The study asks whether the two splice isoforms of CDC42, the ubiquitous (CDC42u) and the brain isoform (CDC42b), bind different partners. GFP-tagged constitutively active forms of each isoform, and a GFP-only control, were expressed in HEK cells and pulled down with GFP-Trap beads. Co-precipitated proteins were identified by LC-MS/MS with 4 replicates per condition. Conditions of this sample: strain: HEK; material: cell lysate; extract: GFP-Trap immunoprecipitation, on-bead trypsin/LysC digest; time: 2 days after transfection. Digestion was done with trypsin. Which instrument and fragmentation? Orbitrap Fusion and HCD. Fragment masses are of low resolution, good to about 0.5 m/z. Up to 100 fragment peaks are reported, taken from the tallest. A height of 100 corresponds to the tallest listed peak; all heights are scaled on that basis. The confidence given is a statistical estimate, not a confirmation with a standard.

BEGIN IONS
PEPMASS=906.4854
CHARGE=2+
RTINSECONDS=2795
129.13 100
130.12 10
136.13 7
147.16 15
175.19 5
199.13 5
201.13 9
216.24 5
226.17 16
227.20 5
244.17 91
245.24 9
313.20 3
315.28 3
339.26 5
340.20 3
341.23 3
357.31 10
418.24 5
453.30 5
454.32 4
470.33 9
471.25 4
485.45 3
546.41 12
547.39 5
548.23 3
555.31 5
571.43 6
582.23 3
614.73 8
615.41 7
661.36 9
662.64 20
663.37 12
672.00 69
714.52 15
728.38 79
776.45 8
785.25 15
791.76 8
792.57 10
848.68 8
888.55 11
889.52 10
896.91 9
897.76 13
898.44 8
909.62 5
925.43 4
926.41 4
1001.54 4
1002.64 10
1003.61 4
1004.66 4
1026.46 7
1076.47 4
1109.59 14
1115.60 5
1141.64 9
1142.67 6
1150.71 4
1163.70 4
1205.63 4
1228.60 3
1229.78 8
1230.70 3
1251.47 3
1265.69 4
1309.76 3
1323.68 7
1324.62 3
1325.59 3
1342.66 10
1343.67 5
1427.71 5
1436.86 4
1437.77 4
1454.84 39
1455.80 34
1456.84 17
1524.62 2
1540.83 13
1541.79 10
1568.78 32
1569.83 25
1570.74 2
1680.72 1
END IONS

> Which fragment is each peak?
147.16 y1
244.17 y2
357.31 y3
470.33 y4
1163.70 y10
1026.46 b8
1141.64 b9
1228.60 b10
1342.66 b11
672.00 b11²⁺
728.38 b12²⁺
1568.78 b13
129.13 y1-H2O
226.17 y2-H2O
339.26 y3-H2O
453.30 y4-NH3
1540.83 a13
897.76 precursor-H2O²⁺
1142.67 b9 iso1
1343.67 b11 iso1
1569.83 b13 iso1

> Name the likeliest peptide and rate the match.
HLLRETFEDSNLIPK
Est. probability: 99%